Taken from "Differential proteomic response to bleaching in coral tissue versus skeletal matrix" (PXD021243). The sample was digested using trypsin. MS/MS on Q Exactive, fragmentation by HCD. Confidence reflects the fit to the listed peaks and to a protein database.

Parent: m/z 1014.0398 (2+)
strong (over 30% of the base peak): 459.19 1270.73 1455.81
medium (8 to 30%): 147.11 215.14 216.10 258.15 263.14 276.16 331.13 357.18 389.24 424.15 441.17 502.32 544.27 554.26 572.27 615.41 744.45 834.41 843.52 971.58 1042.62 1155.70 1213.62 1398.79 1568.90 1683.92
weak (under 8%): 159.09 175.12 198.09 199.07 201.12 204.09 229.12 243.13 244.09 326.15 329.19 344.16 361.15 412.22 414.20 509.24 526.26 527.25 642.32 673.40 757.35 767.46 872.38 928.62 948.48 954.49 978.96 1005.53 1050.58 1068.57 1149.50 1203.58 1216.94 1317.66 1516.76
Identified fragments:
  147.11 y1
  198.09 b3-H2O
  201.12 int. DI-CO
  215.14 int. EL-CO
  216.10 b3
  229.12 int. DI
  243.13 int. EL
  244.09 int. QD
  258.15 y2-H2O
  276.16 y2
  326.15 b4-H2O
  331.13 int. SQD
  344.16 b4
  357.18 int. QDI
  389.24 y3
  414.20 int. QDIG
  441.17 b5-H2O
  459.19 b5
  502.32 y4
  544.27 a6
  554.26 b6-H2O
  572.27 b6
  615.41 y5
  744.45 y6
  757.35 b8
  843.52 y7
  872.38 b9
  971.58 y8
  1005.53 prec-NH3^2
  1042.62 y9
  1155.70 y10
  1270.73 y11
  1398.79 y12
  1455.81 y13
  1568.90 y14
  1683.92 y15
Candidate: AGSQDIGQDLAQVELLIEK - confident, 99%
PTMs: none
Formula: C87H147N23O32
Calculated mass: 2026.0582 Da
Error: +3.4 ppm
Matched intensity: 75%
Cleavages seen: 16 of 18
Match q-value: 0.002
Neutral mass: 2026.065 Da
Specificity: one end was not made by the enzyme